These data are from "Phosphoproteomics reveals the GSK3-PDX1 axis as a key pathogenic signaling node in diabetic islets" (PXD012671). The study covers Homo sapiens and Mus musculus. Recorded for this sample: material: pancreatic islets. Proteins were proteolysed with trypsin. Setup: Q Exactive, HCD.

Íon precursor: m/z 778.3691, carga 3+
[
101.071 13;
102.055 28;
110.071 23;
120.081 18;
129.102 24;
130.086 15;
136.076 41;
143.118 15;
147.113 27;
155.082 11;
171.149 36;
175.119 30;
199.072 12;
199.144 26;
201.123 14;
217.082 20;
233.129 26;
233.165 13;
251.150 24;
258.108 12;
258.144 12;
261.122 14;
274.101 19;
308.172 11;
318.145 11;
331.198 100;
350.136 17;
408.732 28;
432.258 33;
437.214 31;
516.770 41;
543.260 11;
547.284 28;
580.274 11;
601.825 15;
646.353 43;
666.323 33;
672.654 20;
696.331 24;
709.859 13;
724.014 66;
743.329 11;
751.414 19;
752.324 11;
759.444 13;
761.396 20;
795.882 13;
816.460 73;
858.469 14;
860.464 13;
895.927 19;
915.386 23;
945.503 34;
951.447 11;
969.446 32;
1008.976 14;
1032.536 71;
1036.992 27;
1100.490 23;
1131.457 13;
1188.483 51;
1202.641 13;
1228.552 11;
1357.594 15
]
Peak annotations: y1 +K 147.113 | y3 +RE 432.258 | y4 +D 547.284 | y5 +V 646.353 | y6 +L 759.444 | y7 +G 816.460 | y7++ 408.732 | y8 +Q(deam) 945.503 | y9 +S 1032.536 | y9++ 516.770 | y11 +GL 1202.641 | y11++ 601.825 | y13++ +SE 709.859 | y15++ +GD 795.882 | y17++ +AE 895.927 | y19+++ +PQ 672.654 | y20++ +G 1036.992 | y21+++ +P 724.014 | b2 +YP 261.122 | b3 +G 318.145 | b5 +PQ 543.260 | b9 915.386 | b11 +SE 1131.457 | b12 +G 1188.483 | y1-H2O 129.102 | y1-NH3 130.086 | y2-H2O 258.144 | y18-NH3++ 951.447 | a2 233.129 | int PG 155.082 | int SE-H2O 199.072 | int LS 201.123 | int SE 217.082 | int AEG 258.108 | int SEG 274.101 | int PGPQAE 580.274 | imm(Q) 101.071 | imm(E) 102.055 | imm(Y) 136.076
Call: YPGPQAEGDSEGLSQ(deam)GLVDREK
Estimated confidence: very high
Monoisotopic mass: 2332.0819 Da; Precursor mass error: +1.5 ppm; Intensity explained: 62%; Order taken from the database: P4-Q5, A6-E7, G8-D9, S10-E11, R20-E21